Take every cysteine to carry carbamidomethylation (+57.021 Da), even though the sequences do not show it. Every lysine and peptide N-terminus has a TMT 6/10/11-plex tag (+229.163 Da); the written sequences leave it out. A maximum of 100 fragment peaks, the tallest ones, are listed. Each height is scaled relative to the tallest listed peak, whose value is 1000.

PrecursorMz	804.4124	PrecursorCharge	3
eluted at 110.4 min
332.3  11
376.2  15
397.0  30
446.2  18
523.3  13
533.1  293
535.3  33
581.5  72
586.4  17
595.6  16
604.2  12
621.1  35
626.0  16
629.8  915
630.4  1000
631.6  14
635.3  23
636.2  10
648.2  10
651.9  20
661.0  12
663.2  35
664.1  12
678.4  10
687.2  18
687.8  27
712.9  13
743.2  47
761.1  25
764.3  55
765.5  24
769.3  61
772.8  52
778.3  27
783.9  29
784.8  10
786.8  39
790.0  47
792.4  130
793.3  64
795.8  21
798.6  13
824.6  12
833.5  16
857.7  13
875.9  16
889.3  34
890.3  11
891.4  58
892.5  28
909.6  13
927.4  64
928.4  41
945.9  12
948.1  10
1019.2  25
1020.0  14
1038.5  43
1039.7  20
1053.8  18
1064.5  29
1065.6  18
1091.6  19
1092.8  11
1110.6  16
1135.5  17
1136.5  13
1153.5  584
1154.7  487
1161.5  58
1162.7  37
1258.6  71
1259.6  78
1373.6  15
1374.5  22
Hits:
1. TGFQEVFDPPHYELFSLR | 99%
Modified residues: only the fixed ones
Formula: C111[13C]4H164N25[15N]O31
Calculated monoisotopic mass: 2410.2160 Da
Mass error: -0.3 ppm
Cleavages seen: 11 of 17
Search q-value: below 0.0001
Protein: Neuropilin and tolloid-like protein 2 (Neto2, Q8BNJ6)
Position in protein: 387-404
Organism: Mus musculus
Neutral mass: 2410.215 Da
Peak labels: 635.3: y5+; 764.3: y6+; 927.4: y7+; 1064.5: y8+; 533.1: y8++; 1161.5: y9+; 581.5: y9++; 1258.6: y10+; 629.8: y10++; 1373.6: y11+; 687.8: y11++; 535.3: b3+; 663.2: b4+; 792.4: b5+; 891.4: b6+; 1038.5: b7+; 1153.5: b8+; 636.2: y5+ isotope; 664.1: b4+ isotope; 765.5: y6+ isotope; 793.3: b5+ isotope; 892.5: b6+ isotope; 928.4: y7+ isotope; 1065.6: y8+ isotope; 1154.7: b8+ isotope; 1162.7: y9+ isotope

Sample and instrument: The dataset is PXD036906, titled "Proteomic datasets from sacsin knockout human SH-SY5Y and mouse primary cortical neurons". The sample was taken from Mus musculus. Digestion: trypsin. The spectra were recorded with CID fragmentation. Fragment masses are of low resolution, good to about 0.5 m/z.